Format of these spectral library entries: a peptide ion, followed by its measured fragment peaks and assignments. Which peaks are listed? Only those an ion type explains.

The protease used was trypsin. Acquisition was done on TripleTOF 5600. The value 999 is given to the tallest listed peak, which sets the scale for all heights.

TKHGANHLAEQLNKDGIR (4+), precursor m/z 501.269
110.071 | 588 "Imm-H"
175.120 | 177 "y1+"
230.150 | 178 "b2+"
345.225 | 434 "y3+"
460.253 | 433 "y4+"
588.347 | 186 "y5+"
591.641 | 231 "y16+++"
685.353 | 144 "y6-NH3+"
702.392 | 333 "y6+"
815.467 | 133 "y7+"
943.530 | 67 "y8+"
1143.613 | 200 "y10+"
2002.068 | 999 "prec+"
Reliability: 98%

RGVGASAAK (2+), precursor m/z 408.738
129.102 | 430 "y1-H2O+"
130.086 | 460 "y1-NH3+"
147.112 | 333 "y1+"
197.105 | 254 "b2-NH3+"
200.139 | 55 "y2-H2O+"
214.118 | 46 "internal GVG"
218.151 | 204 "y2+"
285.200 | 55 "a3+"
291.162 | 42 "b7-H2O++"
296.175 | 51 "b3-NH3+"
313.200 | 83 "b3+"
342.224 | 65 "a4+"
353.192 | 102 "b4-NH3+"
370.224 | 250 "b4+"
376.224 | 46 "y4+"
400.224 | 60 "prec-NH3++"
413.263 | 282 "a5+"
424.232 | 74 "b5-NH3+"
441.253 | 171 "b5+"
510.277 | 449 "b6-H2O+"
511.260 | 125 "b6-NH3+"
528.291 | 560 "b6+"
582.296 | 79 "b7-NH3+"
599.326 | 999 "b7+"
642.372 | 721 "a8+"
660.372 | 65 "y8+"
670.364 | 703 "b8+"
Reliability: 99%

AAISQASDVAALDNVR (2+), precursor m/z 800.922
175.118 | 140 "y1+"
216.097 | 85 "internal SQ"
256.167 | 149 "b3+"
343.195 | 171 "b4+"
388.229 | 256 "y3+"
453.240 | 198 "b5-H2O+"
471.247 | 129 "b5+"
503.255 | 327 "y4+"
525.268 | 85 "b6-NH3+"
542.304 | 218 "b6+"
616.340 | 344 "y5+"
673.336 | 173 "y13++"
687.379 | 609 "y6+"
744.359 | 107 "b8+"
758.418 | 978 "y7+"
791.920 | 200 "prec-H2O++"
792.408 | 155 "prec-NH3++"
843.412 | 128 "b9+"
857.492 | 412 "y8+"
896.442 | 86 "b10-H2O+"
914.461 | 219 "b10+"
972.508 | 152 "y9+"
985.502 | 192 "b11+"
1059.548 | 933 "y10+"
1130.584 | 999 "y11+"
1241.630 | 107 "y12-NH3+"
1258.645 | 91 "y12+"
1345.691 | 258 "y13+"
1426.705 | 128 "b15+"
Reliability: 99%